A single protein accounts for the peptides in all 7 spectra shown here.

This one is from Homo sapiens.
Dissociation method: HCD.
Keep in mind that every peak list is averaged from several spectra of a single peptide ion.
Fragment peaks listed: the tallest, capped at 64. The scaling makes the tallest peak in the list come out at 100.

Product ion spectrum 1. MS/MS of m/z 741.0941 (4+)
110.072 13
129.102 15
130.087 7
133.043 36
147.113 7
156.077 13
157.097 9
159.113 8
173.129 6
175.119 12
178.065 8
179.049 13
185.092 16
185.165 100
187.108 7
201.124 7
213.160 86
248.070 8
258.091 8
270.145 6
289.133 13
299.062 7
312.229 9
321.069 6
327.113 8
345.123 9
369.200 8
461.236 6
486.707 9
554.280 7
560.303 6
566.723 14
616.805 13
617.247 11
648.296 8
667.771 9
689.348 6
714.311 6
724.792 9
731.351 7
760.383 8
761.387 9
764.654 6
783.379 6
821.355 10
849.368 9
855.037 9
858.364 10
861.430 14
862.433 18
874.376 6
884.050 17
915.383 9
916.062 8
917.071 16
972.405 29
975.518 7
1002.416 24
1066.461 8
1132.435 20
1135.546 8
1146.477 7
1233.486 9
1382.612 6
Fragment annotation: {"y1 +H": 156.077, "y3 +GR": 369.200, "y5 +GQ": 554.280, "y6 +C[Carbamidomethyl]": 714.311, "y8 +GS": 858.364, "y9 +G": 915.383, "y10 +G": 972.405, "y10(2+)": 486.707, "y11 +C[Carbamidomethyl]": 1132.435, "y11(2+)": 566.723, "y12 +T": 1233.486, "y12(2+)": 617.247, "y13(2+) +T": 667.771, "y14(2+) +N": 724.792, "y19(2+)": 1002.416, "y20(2+) +K": 1066.461, "y21(2+) +C[Carbamidomethyl]": 1146.477, "y21(3+)": 764.654, "y23(3+) +GL": 821.355, "y24(3+) +T": 855.037, "y25(3+) +S": 884.050, "y26(3+) +V": 917.071, "b2 +LV": 213.160, "b3 +V": 312.229, "a2": 185.165, "internal VS-CO": 159.113, "internal VS": 187.108, "internal SC[Carbamidomethyl]": 248.070, "internal PC[Carbamidomethyl]": 258.091, "internal C[Carbamidomethyl]K": 289.133, "imm(H)": 110.072, "imm(C(cam))": 133.043}
Ranked matches:
  LVVSTGLC[Carbamidomethyl]KPC[Carbamidomethyl]GQLNTTC[Carbamidomethyl]GGGSC[Carbamidomethyl]GQGRH | 0.99

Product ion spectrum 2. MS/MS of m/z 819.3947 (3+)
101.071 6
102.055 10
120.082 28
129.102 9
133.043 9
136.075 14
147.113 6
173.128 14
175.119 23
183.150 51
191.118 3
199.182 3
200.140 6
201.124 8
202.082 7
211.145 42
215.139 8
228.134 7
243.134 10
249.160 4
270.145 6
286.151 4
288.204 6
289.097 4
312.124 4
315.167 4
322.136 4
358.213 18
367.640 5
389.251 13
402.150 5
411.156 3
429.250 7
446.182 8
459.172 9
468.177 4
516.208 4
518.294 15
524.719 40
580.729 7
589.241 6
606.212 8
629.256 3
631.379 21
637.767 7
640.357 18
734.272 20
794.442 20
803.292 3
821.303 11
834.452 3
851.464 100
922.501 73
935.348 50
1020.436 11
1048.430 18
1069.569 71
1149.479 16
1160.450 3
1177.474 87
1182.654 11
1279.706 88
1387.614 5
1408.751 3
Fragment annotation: {"y1 +R": 175.119, "y2 +L": 288.204, "y3 +T": 389.251, "y4 +E": 518.294, "y5 +I": 631.379, "y6 +Y": 794.442, "y7 +G": 851.464, "y8 +A": 922.501, "y9 +F": 1069.569, "y10 +L": 1182.654, "y11 +P": 1279.706, "y11(2+)": 640.357, "y12 +E": 1408.751, "b2 +RE": 286.151, "b3 +C[Carbamidomethyl]": 446.182, "b4 +C[Carbamidomethyl]": 606.212, "b5 +Q": 734.272, "b5(2+)": 367.640, "b6 +S": 821.303, "b6(2+)": 411.156, "b7 +N": 935.348, "b7(2+)": 468.177, "b8 +L": 1048.430, "b8(2+)": 524.719, "b9 +E": 1177.474, "b9(2+)": 589.241, "b10(2+) +P": 637.767, "b11 +L": 1387.614, "b6-H2O": 803.292, "b6-H2O(2+)": 402.150, "b7-H2O(2+)": 459.172, "b8-NH3(2+)": 516.208, "b9-NH3": 1160.450, "b9-NH3(2+)": 580.729, "b10-NH3(2+)": 629.256, "a8": 1020.436, "a9": 1149.479, "internal PL-CO": 183.150, "internal NL-CO": 200.140, "internal SN": 202.082, "internal PL": 211.145, "internal TL": 215.139, "internal NL": 228.134, "internal LE": 243.134, "internal C[Carbamidomethyl]Q": 289.097, "internal SNL": 315.167, "internal PLF": 358.213, "internal PLFA": 429.250, "imm(Q)": 101.071, "imm(E)": 102.055, "imm(F)": 120.082, "imm(C(cam))": 133.043, "imm(Y)": 136.075}
Ranked matches:
  REC[Carbamidomethyl]C[Carbamidomethyl]QSNLEPLFAGYIETLR | 0.99

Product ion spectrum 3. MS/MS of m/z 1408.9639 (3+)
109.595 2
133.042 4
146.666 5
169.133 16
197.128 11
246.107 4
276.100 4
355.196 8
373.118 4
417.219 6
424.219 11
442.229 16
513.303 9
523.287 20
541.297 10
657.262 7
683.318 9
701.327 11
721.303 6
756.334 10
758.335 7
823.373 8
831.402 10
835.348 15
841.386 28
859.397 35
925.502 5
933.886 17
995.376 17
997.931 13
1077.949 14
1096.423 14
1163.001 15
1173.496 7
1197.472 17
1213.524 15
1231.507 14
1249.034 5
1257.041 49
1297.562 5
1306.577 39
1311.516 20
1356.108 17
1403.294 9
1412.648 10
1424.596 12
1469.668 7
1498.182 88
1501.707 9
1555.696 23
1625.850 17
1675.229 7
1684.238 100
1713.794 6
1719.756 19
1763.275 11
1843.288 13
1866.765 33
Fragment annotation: {"y4": 417.219, "y7 +GSC[Carbamidomethyl]": 721.303, "y9 +GG": 835.348, "y10 +C[Carbamidomethyl]": 995.376, "y11 +T": 1096.423, "y12 +T": 1197.472, "y13 +N": 1311.516, "y14 +L": 1424.596, "y18": 1866.765, "y18(2+)": 933.886, "y19(2+) +K": 997.931, "y20(2+) +C[Carbamidomethyl]": 1077.949, "y22(2+) +GL": 1163.001, "y23(2+) +T": 1213.524, "y24(2+) +S": 1257.041, "y25(2+) +V": 1306.577, "y26(2+) +V": 1356.108, "y27(2+) +L": 1412.648, "y28(2+) +N": 1469.668, "y29(2+) +G": 1498.182, "b2 +PV": 197.128, "b4 +TG": 355.196, "b5 +S": 442.229, "b6 +V": 541.297, "b7 +C[Carbamidomethyl]": 701.327, "b9 +SA": 859.397, "y25-H2O(2+)": 1297.562, "y32-NH3(2+)": 1675.229, "b5-H2O": 424.219, "b6-H2O": 523.287, "b7-H2O": 683.318, "b9-H2O": 841.386, "a2": 169.133, "a6": 513.303, "a9": 831.402, "parent-NH3(3+)": 1403.294, "internal TGS": 246.107, "imm(C(cam))": 133.042}
Ranked matches:
  PVTGSVC[Carbamidomethyl]SAPC[Carbamidomethyl]NGNLVVSTGLC[Carbamidomethyl]KPC[Carbamidomethyl]GQLNTTC[Carbamidomethyl]GGGSC[Carbamidomethyl]GQGR | 0.99

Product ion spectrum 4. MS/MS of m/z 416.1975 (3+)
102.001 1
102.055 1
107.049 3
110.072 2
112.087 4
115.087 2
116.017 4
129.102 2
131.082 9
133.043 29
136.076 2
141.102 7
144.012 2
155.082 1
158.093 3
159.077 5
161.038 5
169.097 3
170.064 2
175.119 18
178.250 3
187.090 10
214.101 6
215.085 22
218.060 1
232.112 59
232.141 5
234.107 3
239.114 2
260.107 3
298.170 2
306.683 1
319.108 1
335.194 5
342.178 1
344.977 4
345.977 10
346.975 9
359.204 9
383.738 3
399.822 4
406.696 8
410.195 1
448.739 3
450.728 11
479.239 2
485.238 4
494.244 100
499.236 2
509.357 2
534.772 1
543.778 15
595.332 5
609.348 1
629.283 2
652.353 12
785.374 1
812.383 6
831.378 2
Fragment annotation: {"y1 +R": 175.119, "y3 +PS": 359.204, "y5(2+) +PR": 306.683, "y6(2+) +G": 335.194, "y8(2+) +AC[Carbamidomethyl]": 450.728, "y9(2+) +S": 494.244, "y10(2+) +V": 543.778, "b2 +C[Carbamidomethyl]V": 260.107, "y1-NH3": 158.093, "y3-NH3": 342.178, "y5-NH3": 595.332, "y5-NH3(2+)": 298.170, "y6-NH3": 652.353, "y7-NH3": 812.383, "y7-NH3(2+)": 406.696, "y9-H2O(2+)": 485.238, "y10-H2O(2+)": 534.772, "a1": 133.043, "a2": 232.112, "parent-H2O(3+)": 410.195, "internal SA-CO": 131.082, "internal GP": 155.082, "internal SA": 159.077, "internal C[Carbamidomethyl]G": 218.060, "internal SAC[Carbamidomethyl]": 319.108, "imm(R-NH3)": 112.087}
Ranked matches:
  C[Carbamidomethyl]VSAC[Carbamidomethyl]GPRPSR | 0.99

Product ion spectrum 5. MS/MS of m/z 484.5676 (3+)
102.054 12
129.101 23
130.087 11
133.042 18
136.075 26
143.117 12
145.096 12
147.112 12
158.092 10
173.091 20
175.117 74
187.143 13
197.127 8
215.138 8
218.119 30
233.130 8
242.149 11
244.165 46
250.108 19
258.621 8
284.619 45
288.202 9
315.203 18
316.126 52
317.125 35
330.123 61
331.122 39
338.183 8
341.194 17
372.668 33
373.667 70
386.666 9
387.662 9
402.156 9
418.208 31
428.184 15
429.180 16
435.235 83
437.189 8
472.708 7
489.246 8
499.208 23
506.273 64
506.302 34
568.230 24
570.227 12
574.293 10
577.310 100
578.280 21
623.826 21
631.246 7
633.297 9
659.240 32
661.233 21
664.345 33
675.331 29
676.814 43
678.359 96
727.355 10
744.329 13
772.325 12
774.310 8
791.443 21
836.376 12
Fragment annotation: {"y1 +R": 175.117, "y2 +Y": 338.183, "y3 +P": 435.235, "y3(2+)": 218.119, "y4 +A": 506.273, "y5 +A": 577.310, "y6 +T": 678.359, "y7 +I": 791.443, "b3 +PSR": 341.194, "y1-NH3": 158.092, "y3-NH3": 418.208, "y4-NH3": 489.246, "internal TA-CO": 145.096, "internal TA": 173.091, "internal IT-CO": 187.143, "internal IT-H2O": 197.127, "internal IT": 215.138, "imm(C(cam))": 133.042, "imm(Y)": 136.075}
Ranked matches:
  PSRC[Carbamidomethyl]C[Carbamidomethyl]ITAAPYR | 0.99

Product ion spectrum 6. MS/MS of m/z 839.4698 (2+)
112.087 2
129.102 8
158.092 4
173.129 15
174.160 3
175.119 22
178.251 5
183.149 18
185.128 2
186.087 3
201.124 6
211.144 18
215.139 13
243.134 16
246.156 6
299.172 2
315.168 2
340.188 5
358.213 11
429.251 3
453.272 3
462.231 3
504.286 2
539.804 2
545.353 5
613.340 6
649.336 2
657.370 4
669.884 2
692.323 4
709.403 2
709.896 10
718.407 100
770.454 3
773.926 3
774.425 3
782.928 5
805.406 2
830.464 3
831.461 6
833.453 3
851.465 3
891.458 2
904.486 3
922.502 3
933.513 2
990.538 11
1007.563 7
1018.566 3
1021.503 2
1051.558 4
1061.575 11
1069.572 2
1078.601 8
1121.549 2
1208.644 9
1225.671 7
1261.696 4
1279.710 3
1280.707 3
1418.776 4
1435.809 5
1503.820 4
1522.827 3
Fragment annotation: {"y1 +R": 175.119, "y4 +TLR": 545.353, "y8": 1007.563, "y8(2+)": 504.286, "y9 +A": 1078.601, "y9(2+)": 539.804, "y10 +F": 1225.671, "y10(2+)": 613.340, "y11(2+) +L": 669.884, "y12 +P": 1435.809, "y12(2+)": 718.407, "y13(2+) +E": 782.928, "b2 +LE": 243.134, "b3 +P": 340.188, "b4 +L": 453.272, "b8": 891.458, "b13": 1503.820, "y1-NH3": 158.092, "y5-NH3": 657.370, "y6-NH3": 770.454, "y7-NH3": 933.513, "y8-NH3": 990.538, "y9-NH3": 1061.575, "y10-NH3": 1208.644, "y12-NH3": 1418.776, "y12-H2O(2+)": 709.403, "y12-NH3(2+)": 709.896, "y13-H2O(2+)": 773.926, "a2": 215.139, "parent-H2O(2+)": 830.464, "internal PL-CO": 183.149, "internal PL": 211.144, "internal PLF": 358.213, "internal PLFA": 429.251, "internal PLFAGY": 649.336, "imm(R-NH3)": 112.087, "y13-H2O(2+) 13C": 774.425}
Ranked matches:
  LEPLFAGYIETLRR | 0.99

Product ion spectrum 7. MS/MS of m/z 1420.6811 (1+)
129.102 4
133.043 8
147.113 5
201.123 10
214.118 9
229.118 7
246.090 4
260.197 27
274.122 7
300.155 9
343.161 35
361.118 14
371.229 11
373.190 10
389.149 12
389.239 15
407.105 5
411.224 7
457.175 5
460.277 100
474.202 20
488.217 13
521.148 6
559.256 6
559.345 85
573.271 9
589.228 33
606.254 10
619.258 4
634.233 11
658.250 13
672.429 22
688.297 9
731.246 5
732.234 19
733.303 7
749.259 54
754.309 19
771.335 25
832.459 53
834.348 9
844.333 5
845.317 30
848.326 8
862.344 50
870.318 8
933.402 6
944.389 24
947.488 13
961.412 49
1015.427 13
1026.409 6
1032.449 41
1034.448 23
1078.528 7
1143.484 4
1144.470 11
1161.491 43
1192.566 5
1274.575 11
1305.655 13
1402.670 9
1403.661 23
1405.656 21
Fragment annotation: {"y1 +K": 147.113, "y2 +I": 260.197, "y3 +E": 389.239, "y4 +A": 460.277, "y5 +V": 559.345, "y6 +I": 672.429, "y7 +C[Carbamidomethyl]": 832.459, "y8 +D": 947.488, "y9 +M": 1078.528, "y10 +N": 1192.566, "y11 +L": 1305.655, "b2 +DL": 229.118, "b3 +N": 343.161, "b4 +M": 474.202, "b5 +D": 589.228, "b6 +C[Carbamidomethyl]": 749.259, "b7 +I": 862.344, "b8 +V": 961.412, "b9 +A": 1032.449, "b10 +E": 1161.491, "b11 +I": 1274.575, "y1-H2O": 129.102, "y3-H2O": 371.229, "b6-H2O": 731.246, "b6-NH3": 732.234, "b7-H2O": 844.333, "b7-NH3": 845.317, "b8-NH3": 944.389, "b9-NH3": 1015.427, "b10-H2O": 1143.484, "b10-NH3": 1144.470, "a2": 201.123, "a7": 834.348, "parent-H2O": 1402.670, "parent-NH3": 1403.661, "internal NM": 246.090, "internal C[Carbamidomethyl]I": 274.122, "internal VAE": 300.155, "internal NMD": 361.118, "internal C[Carbamidomethyl]IV": 373.190, "internal DC[Carbamidomethyl]I": 389.149, "internal MDC[Carbamidomethyl]": 407.105, "internal DC[Carbamidomethyl]IV": 488.217, "internal NMDC[Carbamidomethyl]": 521.148, "imm(C(cam))": 133.043}
Ranked matches:
  DLNMDC[Carbamidomethyl]IVAEIK | 0.99

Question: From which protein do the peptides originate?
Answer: Keratin, type II cuticular Hb3 (KRT83, P78385).

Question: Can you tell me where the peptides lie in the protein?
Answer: CVSACGPRPSR (19-29), PSRCCITAAPYR (27-38), RECCQSNLEPLFAGYIETLR (149-168), LEPLFAGYIETLRR (156-169), DLNMDCIVAEIK (273-284), PVTGSVCSAPCNGNLVVSTGLCKPCGQLNTTCGGGSCGQGR (452-492), LVVSTGLCKPCGQLNTTCGGGSCGQGRH (466-493).

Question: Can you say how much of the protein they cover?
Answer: Coverage 19% (95/493 residues).